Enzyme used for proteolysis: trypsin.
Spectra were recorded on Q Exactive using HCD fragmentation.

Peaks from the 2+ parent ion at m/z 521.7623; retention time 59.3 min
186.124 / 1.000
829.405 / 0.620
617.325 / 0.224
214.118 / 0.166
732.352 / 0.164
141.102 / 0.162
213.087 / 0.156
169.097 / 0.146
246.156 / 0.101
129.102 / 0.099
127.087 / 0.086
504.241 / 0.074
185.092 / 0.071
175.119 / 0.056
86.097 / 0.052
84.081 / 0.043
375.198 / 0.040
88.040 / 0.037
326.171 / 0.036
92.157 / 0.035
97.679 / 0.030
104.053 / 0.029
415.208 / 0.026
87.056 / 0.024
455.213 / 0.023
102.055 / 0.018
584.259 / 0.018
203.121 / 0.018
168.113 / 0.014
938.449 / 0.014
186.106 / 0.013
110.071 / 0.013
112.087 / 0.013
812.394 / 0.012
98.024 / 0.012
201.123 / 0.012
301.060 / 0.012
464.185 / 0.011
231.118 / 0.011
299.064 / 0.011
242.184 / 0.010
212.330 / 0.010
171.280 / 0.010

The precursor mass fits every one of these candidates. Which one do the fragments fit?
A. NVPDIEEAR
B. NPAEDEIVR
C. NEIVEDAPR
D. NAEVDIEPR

NVPDIEEAR, listed as A.

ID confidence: 0.99
Peak labels: 86.097 = imm(L/I), 87.056 = a1, 88.040 = imm(D), 102.055 = imm(E), 112.087 = imm(R-NH3), 175.119 = y1, 185.092 = internal PD-CO, 186.124 = a2, 213.087 = internal PD, 214.118 = b2, 246.156 = y2, 326.171 = internal PDI, 375.198 = y3, 415.208 = y7^2, 455.213 = internal PDIE, 504.241 = y4, 584.259 = internal PDIEE, 617.325 = y5, 732.352 = y6, 829.405 = y7